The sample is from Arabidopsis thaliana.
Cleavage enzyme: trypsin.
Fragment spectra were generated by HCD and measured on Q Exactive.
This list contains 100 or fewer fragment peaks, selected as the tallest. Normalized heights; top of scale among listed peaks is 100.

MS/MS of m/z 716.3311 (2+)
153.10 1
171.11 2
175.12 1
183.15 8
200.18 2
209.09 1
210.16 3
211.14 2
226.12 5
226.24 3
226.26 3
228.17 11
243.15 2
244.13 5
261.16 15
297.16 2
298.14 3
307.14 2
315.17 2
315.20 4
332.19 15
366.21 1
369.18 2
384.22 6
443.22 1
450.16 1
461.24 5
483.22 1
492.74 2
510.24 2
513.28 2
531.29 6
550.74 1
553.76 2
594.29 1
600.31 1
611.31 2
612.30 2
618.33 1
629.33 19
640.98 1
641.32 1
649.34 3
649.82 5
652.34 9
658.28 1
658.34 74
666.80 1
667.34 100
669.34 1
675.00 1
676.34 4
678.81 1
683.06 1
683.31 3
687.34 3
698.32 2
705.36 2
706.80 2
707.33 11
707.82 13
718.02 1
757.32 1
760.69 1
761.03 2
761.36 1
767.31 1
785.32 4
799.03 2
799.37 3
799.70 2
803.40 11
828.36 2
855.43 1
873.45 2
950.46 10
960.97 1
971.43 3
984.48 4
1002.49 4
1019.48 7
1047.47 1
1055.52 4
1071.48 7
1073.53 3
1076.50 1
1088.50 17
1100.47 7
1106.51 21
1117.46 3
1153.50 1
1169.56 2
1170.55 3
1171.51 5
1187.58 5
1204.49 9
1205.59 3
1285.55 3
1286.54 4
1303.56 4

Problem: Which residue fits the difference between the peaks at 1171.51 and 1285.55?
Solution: They sit 114.04 apart, and that matches asparagine (N) (residue mass 114.04).

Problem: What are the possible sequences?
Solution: KVSS[Phospho]FSSPAEANK (0.99)

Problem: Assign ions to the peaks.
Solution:
667.34 → precursor-H3PO4++
1106.51 → y11-H3PO4
629.33 → y6
332.19 → y3
261.16 → y2
707.82 → precursor-NH3++
228.17 → b2
707.33 → precursor-H2O++
950.46 → y9
1204.49 → y11
1019.48 → y10-H3PO4
1100.47 → b10
384.22 → b4-H3PO4
531.29 → b5-H3PO4
461.24 → y4
1187.58 → b12-H3PO4
1171.51 → b11
244.13 → y2-NH3
1002.49 → b10-H3PO4
785.32 → b7-H2O
1286.54 → y12-NH3
1303.56 → y12
315.20 → b3
1073.53 → b11-H3PO4
1285.55 → b12
298.14 → int(PAE)
971.43 → b9
1205.59 → y12-H3PO4
210.16 → b2-H2O
1117.46 → y10
510.24 → y10-H3PO4++
612.30 → y6-NH3
553.76 → y11-H3PO4++
873.45 → b9-H3PO4
705.36 → b7-H3PO4
200.18 → a2
369.18 → int(PAEA)
211.14 → b2-NH3
315.17 → y6++
611.31 → y6-H2O
243.15 → y2-H2O
618.33 → b6-H3PO4
1153.50 → b11-H2O
483.22 → int(PAEAN)
594.29 → b12-H3PO4++
550.74 → b10++
443.22 → y4-H2O

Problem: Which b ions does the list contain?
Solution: b2, b3, b9, b10, b11 and b12.

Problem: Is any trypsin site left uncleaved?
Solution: missed=1; after K1.